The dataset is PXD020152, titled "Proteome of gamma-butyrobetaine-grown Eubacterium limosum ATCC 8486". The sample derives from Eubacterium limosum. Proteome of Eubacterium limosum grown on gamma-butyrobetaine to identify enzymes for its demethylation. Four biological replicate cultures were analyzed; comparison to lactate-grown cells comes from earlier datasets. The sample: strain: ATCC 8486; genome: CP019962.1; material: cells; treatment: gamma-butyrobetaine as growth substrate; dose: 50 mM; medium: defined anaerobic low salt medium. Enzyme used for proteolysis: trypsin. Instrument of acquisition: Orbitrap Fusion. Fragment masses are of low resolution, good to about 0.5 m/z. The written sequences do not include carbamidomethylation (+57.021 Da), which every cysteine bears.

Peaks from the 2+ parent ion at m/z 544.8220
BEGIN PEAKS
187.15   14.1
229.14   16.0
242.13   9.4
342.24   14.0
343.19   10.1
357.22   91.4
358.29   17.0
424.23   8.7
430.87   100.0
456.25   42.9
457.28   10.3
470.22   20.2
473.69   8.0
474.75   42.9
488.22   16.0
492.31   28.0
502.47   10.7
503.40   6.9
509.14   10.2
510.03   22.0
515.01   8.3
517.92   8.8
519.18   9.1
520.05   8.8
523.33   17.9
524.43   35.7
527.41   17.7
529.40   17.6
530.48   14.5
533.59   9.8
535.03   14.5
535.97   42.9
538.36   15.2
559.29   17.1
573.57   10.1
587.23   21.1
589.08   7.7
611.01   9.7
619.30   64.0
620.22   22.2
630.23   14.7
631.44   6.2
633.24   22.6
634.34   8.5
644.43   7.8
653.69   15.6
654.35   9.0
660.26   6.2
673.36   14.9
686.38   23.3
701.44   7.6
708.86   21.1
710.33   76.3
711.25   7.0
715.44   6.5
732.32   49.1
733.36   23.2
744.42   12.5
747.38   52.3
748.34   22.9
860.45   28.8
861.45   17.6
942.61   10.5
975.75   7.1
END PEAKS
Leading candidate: LDIQYVPLK, near certain, 99%
Calculated monoisotopic mass: 1087.6277 Da
Precursor mass error: +1.6 ppm
Share of listed intensity explained: 53%
Measured neutral mass: 1087.629 Da
Labelled peaks: 229.14 is b2, 242.13 is y2-H2O, 342.24 is b3, 357.22 is y3, 358.29 is y3 isotope, 430.87 is y7^2, 456.25 is y4, 457.28 is y4 isotope, 470.22 is b4, 488.22 is y8^2, 535.97 is parent-H2O^2, 619.30 is y5, 620.22 is y5 isotope, 633.24 is b5, 634.34 is b5 isotope, 715.44 is b6-NH3, 732.32 is b6, 733.36 is b6 isotope, 747.38 is y6, 748.34 is y6 isotope, 860.45 is y7, 861.45 is y7 isotope, 942.61 is b8